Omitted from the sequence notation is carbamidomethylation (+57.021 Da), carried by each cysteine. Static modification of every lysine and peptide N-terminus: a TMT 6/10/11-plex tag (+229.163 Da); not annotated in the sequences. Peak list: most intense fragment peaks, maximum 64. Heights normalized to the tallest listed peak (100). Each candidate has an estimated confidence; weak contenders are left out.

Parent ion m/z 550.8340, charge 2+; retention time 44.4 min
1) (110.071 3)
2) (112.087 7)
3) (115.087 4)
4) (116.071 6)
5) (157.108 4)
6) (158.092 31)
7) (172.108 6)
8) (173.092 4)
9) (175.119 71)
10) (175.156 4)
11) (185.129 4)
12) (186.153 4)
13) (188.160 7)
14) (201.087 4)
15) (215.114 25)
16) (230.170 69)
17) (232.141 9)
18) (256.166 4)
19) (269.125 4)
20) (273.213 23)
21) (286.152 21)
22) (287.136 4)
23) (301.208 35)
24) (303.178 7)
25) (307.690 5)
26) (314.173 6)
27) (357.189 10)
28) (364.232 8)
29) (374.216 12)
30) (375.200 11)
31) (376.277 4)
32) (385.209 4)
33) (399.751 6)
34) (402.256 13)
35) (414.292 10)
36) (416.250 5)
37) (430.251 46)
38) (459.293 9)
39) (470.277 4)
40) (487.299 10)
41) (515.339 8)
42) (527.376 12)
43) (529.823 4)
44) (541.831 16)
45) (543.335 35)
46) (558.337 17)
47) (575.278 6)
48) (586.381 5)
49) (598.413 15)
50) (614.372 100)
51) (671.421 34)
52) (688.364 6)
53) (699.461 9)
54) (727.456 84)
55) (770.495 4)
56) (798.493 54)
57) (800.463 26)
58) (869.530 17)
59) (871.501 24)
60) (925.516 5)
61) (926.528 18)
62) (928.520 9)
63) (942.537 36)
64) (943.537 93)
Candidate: AELALAAGR, near certain
Mods: only the fixed ones; Molecular formula: C45[13C]4H86N13[15N]O14; Monoisotopic mass: 1099.6552 Da; Error: -1.6 ppm; Share of listed intensity explained: 71%; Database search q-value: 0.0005; Precursor neutral mass: 1099.653 Da; Residues whose order the peaks leave open: none
Peak annotations:
614.37,b4+
727.46,b5+
175.12,y1+
230.17,tag ion
798.49,b6+
430.25,b2+
543.34,b3+
301.21,b1+
671.42,y7+
158.09,y1-NH3+
800.46,y8+
215.11,y2-NH3+
273.21,a1+
286.15,y3-NH3+
558.34,y6+
869.53,b7+
541.83,prec-H2O++
402.26,a2+
374.22,y4+
357.19,y4-NH3+
487.30,y5+
699.46,a5+
232.14,y2+
515.34,a3+
112.09,immonium R-NH3
303.18,y3+
314.17,int(ELA)
586.38,a4+
256.17,int(ALA)
185.13,int(LA)
770.50,a6+
470.28,y5-NH3+
157.11,y1-H2O+

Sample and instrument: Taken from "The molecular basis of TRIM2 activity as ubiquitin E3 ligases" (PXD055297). The study covers Homo sapiens and Mus musculus. Sample details: method: TMT isobaric labelling, high pH reversed-phase fractionation, nanoLC-MS/MS DDA; fraction: fraction 10. The digestion used trypsin. Peptides were fragmented with HCD.